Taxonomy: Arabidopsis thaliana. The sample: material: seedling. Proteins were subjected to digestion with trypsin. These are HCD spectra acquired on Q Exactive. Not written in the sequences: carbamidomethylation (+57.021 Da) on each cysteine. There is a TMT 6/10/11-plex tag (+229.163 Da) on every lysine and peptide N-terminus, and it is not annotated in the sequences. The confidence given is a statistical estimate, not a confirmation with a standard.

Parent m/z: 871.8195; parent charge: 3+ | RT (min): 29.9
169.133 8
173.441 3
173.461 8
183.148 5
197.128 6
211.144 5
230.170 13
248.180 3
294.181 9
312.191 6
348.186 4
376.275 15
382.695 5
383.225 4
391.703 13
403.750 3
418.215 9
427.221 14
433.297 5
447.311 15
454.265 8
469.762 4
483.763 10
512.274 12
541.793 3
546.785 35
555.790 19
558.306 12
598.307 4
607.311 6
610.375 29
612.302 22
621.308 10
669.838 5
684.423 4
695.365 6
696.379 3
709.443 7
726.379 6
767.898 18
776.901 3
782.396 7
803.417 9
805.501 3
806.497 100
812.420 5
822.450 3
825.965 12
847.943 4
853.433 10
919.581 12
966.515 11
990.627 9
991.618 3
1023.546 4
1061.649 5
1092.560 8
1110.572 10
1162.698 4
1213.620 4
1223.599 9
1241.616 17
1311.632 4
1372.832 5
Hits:
1. NVDHSAIGSMPLTAALPVYAK (confidence 0.99)
PTMs: only the fixed ones
Formula: C112[13C]8H195N27[15N]2O33S
Theoretical neutral mass: 2612.4402 Da
Matched intensity: 89%
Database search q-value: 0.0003
Annotated peaks:
169.133 8 internal PV-CO
173.441 3 ?
173.461 8 ?
183.148 5 internal PL-CO
197.128 6 internal PV
211.144 5 internal PL
230.170 13 whole tag
248.180 3 ?
294.181 9 internal PLT-H2O
312.191 6 internal PLT
348.186 4 b4++
376.275 15 y1+
382.695 5 b5-H2O++
383.225 4 internal PLTA
391.703 13 b5++
403.750 3 y5++
418.215 9 b6-H2O++
427.221 14 b6++
433.297 5 ?
447.311 15 y2+
454.265 8 internal PLTAA
469.762 4 ?
483.763 10 b7++
512.274 12 b8++
541.793 3 ?
546.785 35 b9-H2O++
555.790 19 b9++
558.306 12 b3+
598.307 4 ?
607.311 6 ?
610.375 29 y3+
612.302 22 b10-H2O++
621.308 10 b10++
669.838 5 b11++
684.423 4 ?
695.365 6 b4+
696.379 3 ?
709.443 7 y4+
726.379 6 b12++
767.898 18 b13-H2O++
776.901 3 b13++
782.396 7 b5+
803.417 9 b14-H2O++
805.501 3 ?
806.497 100 y5+
812.420 5 b14++
822.450 3 ?
825.965 12 ?
847.943 4 b15++
853.433 10 b6+
919.581 12 y6+
966.515 11 b7+
990.627 9 y7+
991.618 3 ?
1023.546 4 b8+
1061.649 5 y8+
1092.560 8 b9-H2O+
1110.572 10 b9+
1162.698 4 y9+
1213.620 4 a10+
1223.599 9 b10-H2O+
1241.616 17 b10+
1311.632 4 ?
1372.832 5 y11+